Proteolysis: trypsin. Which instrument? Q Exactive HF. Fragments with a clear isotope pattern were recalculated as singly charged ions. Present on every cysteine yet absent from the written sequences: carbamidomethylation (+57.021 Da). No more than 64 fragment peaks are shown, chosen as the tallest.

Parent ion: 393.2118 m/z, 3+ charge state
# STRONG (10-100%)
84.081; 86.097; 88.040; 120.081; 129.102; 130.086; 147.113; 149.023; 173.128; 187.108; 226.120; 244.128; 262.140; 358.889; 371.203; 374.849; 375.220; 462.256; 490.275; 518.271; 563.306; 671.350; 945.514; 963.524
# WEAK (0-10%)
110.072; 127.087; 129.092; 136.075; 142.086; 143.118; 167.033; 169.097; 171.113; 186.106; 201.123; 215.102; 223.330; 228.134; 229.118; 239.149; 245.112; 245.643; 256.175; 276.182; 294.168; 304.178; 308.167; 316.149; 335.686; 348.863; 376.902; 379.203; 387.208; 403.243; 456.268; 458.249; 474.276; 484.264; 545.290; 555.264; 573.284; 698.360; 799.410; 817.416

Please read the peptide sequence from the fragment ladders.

The precursor ion (m/z 393.2118, charge 3+) has a neutral mass of 1176.614 Da.

y ladder, read from the C-terminal end, beginning with water plus a proton (19.018):
y1 147.113: +128.095 = K
y2 262.140: +115.027 = D
y3 375.220: +113.080 = L/I
y4 462.256: +87.036 = S
y5 563.306: +101.050 = T
y? 963.524: +400.218 = an unassigned stretch
From the last y ion to the intact peptide (MH+): 214.10 = tentatively D + V, order unknown

b fragments, read from the N-terminus, starting with one proton (1.007):
b2 215.102: +214.095 = tentatively D + V, order unknown
b3 371.203: +156.101 = R
b4 518.271: +147.068 = F

Joining the ladders at b 518.271 and y 563.306: 97.05 = P

These singly charged ions give only part of the sequence: [gap 214.095]RFPTSLDK. Read L as L or I.

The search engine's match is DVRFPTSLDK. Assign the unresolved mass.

214.095 = DV (calculated 214.095)
Its calculated mass is 1176.614 Da, and the precursor gives 1176.614.

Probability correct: 0.99
Peak identities:
imm K-NH3: 84.081
imm L/I: 86.097
a1: 88.040
imm F: 120.081
y1-H2O: 129.102
y1-NH3: 130.086
y1: 147.113
int SL-CO: 173.128
b3 2+: 186.106
a2: 187.108
int SL: 201.123
b2: 215.102
int LD: 229.118
y2-H2O: 244.128
y2-NH3: 245.112
int VR: 256.175
y2: 262.140
int RF-CO: 276.182
int RF: 304.178
b5 2+: 308.167
int SLD: 316.149
b3: 371.203
y3: 375.220
prec-H2O 3+: 387.208
int VRF: 403.243
y4: 462.256
a4: 490.275
b4: 518.271
y5-H2O: 545.290
y5: 563.306
b6-H2O: 698.360
y8-H2O: 945.514
y8: 963.524